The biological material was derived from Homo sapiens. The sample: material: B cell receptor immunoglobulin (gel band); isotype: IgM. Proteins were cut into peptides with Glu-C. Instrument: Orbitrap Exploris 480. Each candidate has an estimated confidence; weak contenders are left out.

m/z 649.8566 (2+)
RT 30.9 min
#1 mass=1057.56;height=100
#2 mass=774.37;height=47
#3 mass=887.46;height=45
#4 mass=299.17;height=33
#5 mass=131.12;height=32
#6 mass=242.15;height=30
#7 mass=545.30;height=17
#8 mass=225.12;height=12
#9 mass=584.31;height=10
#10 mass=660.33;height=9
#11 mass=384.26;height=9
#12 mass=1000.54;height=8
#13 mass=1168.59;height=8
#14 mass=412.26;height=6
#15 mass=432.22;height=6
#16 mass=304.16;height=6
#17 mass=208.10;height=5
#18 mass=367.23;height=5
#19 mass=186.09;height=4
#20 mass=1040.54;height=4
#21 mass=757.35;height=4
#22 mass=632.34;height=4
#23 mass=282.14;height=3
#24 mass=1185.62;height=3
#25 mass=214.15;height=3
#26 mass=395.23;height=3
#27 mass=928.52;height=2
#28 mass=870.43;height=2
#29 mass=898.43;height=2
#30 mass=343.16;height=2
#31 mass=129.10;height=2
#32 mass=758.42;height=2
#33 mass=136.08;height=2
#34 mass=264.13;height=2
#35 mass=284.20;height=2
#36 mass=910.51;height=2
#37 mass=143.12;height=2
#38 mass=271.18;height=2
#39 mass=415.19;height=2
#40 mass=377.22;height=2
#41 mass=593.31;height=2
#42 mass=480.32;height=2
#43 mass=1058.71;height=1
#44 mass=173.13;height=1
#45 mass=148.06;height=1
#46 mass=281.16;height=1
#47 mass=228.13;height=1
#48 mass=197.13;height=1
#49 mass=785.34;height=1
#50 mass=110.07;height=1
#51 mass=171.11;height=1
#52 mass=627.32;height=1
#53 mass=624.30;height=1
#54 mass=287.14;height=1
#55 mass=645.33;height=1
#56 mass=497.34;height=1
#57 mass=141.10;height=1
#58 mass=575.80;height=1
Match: LQGLINDLQRE
Assignment confidence: firm, 99%
PTMs: none | Formula: C55H95N17O19 | Monoisotopic mass: 1297.6990 Da | Precursor mass error: -0.3 ppm | Explained intensity: 84% | Backbone bonds with an ion: 10 of 10 | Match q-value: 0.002 | Protein: Desmoplakin (DSP, P15924)
Annotation: 1057.56 = y9, 774.37 = y6, 887.46 = y7, 299.17 = b3, 242.15 = b2, 545.30 = y4, 225.12 = b2-NH3, 584.31 = y10-H2O++, 660.33 = y5, 384.26 = a4, 1000.54 = y8, 1168.59 = y10-NH3, 412.26 = b4, 432.22 = y3, 304.16 = y2, 186.09 = int(QG), 1040.54 = y9-NH3, 757.35 = y6-NH3, 282.14 = b3-NH3, 1185.62 = y10, 214.15 = a2, 395.23 = b4-NH3, 870.43 = y7-NH3, 343.16 = int(IND), 284.20 = int(GLI), 143.12 = int(GL-CO), 271.18 = a3, 415.19 = y3-NH3, 593.31 = y10++, 148.06 = y1, 281.16 = b3-H2O, 228.13 = int(IN), 171.11 = int(GL), 287.14 = y2-NH3